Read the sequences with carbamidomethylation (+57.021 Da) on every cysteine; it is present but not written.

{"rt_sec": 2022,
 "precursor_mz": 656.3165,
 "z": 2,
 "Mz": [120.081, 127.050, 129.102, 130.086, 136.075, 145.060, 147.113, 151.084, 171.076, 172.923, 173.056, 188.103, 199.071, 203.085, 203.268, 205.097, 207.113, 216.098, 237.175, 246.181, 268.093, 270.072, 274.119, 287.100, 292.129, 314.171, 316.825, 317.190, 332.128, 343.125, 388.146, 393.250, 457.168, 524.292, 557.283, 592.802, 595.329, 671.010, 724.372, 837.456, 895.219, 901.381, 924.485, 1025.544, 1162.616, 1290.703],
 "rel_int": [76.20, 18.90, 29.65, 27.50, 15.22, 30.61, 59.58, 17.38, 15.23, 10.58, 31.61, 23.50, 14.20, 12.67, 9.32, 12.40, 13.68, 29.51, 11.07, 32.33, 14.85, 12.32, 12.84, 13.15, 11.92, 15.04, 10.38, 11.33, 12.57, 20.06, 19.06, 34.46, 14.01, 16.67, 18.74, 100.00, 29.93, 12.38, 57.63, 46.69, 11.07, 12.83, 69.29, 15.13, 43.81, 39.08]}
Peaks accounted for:
y1 +K 147.11
y2 +V 246.18
y3 +F 393.25
y4 +M 524.29
y5 +A 595.33
y6 +E 724.37
y7 +L 837.46
y8 +S 924.49
y9 +T 1025.54
b2 +GD 173.06
b3 +N 287.10
b4 +T 388.15
y1-H2O 129.10
y1-NH3 130.09
b3-NH3 270.07
b5-H2O 457.17
b9-H2O 901.38
a2 145.06
int(NT-CO) 188.10
int(AM) 203.09
int(NT) 216.10
int(LEA) 314.17
int(EAM) 332.13
immonium F 120.08
Top candidate: GDNTSLEAMFVK
Posterior probability: 0.99
Modifications: none
Calculated monoisotopic mass: 1310.6177 Da
Precursor mass error: +0.6 ppm
Intensity explained: 62%
Residues whose order the peaks leave open: G1-D2

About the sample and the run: The proteins were cleaved with trypsin. Instrument | Q Exactive.